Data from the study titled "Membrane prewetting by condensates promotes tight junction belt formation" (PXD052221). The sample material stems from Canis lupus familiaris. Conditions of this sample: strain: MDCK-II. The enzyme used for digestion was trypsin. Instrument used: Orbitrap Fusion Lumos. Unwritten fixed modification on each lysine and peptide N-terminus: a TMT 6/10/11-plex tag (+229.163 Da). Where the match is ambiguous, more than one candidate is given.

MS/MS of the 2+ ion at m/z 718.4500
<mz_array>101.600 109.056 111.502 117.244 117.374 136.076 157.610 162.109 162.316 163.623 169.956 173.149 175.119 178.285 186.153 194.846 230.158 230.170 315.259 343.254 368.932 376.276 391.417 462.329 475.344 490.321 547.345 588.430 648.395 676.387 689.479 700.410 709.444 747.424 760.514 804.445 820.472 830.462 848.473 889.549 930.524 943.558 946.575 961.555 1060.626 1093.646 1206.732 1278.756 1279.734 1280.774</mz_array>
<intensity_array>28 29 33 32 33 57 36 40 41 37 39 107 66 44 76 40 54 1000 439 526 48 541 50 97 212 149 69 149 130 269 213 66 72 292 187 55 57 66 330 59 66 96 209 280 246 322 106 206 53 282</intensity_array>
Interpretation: LFGEATLVK
Chance of being right: 0.99
Other contenders: nothing close
Calculated mass: 1434.8852 Da | Share of listed intensity explained: 76% | Cleavages seen: 8 of 8 | Protein match: Kinetochore associated 1 (KNTC1, A0A8C0PTK0) | Measured neutral mass: 1434.885 Da | Order taken from the database: none
Assignments: 230.170 intact tag; 315.259 a1; 343.254 b1; 376.276 y1; 462.329 a2; 475.344 y2; 490.321 b2; 547.345 b3; 588.430 y3; 648.395 a4; 676.387 b4; 689.479 y4; 709.444 prec-18^2; 747.424 b5; 760.514 y5; 820.472 a6; 830.462 b6-18; 848.473 b6; 889.549 y6; 946.575 y7; 961.555 b7; 1060.626 b8; 1093.646 y8